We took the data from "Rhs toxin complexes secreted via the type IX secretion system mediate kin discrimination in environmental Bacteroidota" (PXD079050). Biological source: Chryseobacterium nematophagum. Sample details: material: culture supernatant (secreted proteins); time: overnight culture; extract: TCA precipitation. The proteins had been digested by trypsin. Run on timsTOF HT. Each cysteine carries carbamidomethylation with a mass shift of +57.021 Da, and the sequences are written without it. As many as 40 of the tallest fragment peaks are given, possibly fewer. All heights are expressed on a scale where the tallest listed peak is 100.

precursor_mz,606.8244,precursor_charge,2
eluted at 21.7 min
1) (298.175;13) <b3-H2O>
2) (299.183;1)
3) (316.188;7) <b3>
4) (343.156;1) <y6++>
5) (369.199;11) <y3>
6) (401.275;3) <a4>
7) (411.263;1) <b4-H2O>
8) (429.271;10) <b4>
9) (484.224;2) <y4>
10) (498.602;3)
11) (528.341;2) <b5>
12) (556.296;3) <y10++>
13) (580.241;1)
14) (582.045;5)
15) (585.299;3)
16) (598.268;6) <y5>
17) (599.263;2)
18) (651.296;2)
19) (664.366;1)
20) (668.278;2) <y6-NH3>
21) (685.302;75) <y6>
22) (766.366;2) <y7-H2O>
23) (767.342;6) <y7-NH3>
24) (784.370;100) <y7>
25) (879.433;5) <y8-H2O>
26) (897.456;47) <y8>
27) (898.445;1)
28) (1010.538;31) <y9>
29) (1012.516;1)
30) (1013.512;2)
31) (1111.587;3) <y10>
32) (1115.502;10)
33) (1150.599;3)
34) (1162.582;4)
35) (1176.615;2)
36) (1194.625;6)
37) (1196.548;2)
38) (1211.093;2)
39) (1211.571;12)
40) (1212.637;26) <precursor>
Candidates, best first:
  TTLIVSNDHGR, probability 0.99
Theoretical neutral mass: 1211.6258 Da
Mass error: +6.9 ppm
Matched intensity: 85%
Precursor neutral mass: 1211.634 Da